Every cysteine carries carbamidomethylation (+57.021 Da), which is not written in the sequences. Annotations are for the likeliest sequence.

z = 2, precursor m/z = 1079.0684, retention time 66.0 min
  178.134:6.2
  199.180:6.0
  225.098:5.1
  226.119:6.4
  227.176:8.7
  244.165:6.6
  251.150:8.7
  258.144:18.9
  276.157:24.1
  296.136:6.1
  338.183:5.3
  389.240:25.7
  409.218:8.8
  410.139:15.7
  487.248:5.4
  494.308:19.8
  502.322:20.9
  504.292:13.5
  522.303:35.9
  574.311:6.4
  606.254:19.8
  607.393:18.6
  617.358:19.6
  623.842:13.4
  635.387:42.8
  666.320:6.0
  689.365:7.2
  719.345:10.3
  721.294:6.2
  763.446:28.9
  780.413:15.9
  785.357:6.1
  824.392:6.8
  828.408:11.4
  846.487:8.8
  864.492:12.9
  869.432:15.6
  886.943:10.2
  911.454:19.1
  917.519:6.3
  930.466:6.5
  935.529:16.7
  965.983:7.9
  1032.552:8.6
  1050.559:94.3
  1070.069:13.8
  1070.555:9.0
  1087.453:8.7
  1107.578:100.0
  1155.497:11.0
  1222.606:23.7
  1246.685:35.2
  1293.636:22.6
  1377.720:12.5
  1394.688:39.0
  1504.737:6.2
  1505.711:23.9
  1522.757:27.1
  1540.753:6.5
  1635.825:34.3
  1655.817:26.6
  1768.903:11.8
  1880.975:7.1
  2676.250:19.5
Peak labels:
y2: 276.157
y3: 389.240
y4: 502.322
y5: 617.358
y6: 780.413
y7: 911.454
y9: 1107.578
y10: 1222.606
y11: 1293.636
y12: 1394.688
y13: 1522.757
y14: 1635.825
y15^2: 886.943
y16^2: 930.466
y17^2: 965.983
b2: 227.176
b5: 522.303
b6: 635.387
b7: 763.446
b8: 864.492
b9: 935.529
b10: 1050.559
b11^2: 574.311
b12: 1246.685
b12^2: 623.842
b13: 1377.720
b13^2: 689.365
b15: 1655.817
b15^2: 828.408
b16: 1768.903
y2-H2O: 258.144
y13-H2O: 1504.737
y13-NH3: 1505.711
b5-H2O: 504.292
b8-H2O: 846.487
b9-H2O: 917.519
b10-H2O: 1032.552
a2: 199.180
a5: 494.308
a6: 607.393
precursor-H2O^2: 1070.069
precursor-NH3^2: 1070.555
int(SH): 225.098
int(HL): 251.150
int(ASH): 296.136
int(SHL): 338.183
int(LASH): 409.218
int(MYD): 410.139
int(PVMYDI): 719.345
Suggested sequence: LLASHLQTADPVMYDIIEK
Match probability: 99%
Could also be: none close
Modifications: none; Matched intensity: 88%; Bond coverage: 16 of 18; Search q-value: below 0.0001; Protein: Serine hydroxymethyltransferase (SMACR_07643, A0A8S8ZYD5); Residues: 73-91; Taxon: Sordaria macrospora; Order taken from the database: E18-K19

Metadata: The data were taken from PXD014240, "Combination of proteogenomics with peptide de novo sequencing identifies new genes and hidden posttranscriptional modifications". The sample was sourced from Sordaria macrospora. Recorded for this sample: strain: R19027 (wild type); genotype: wild type; genome: PRJNA391581; material: mycelium; time: 7 days; medium: BMM liquid medium; method: trypsin digestion, pH 8. The proteins underwent trypsin digestion.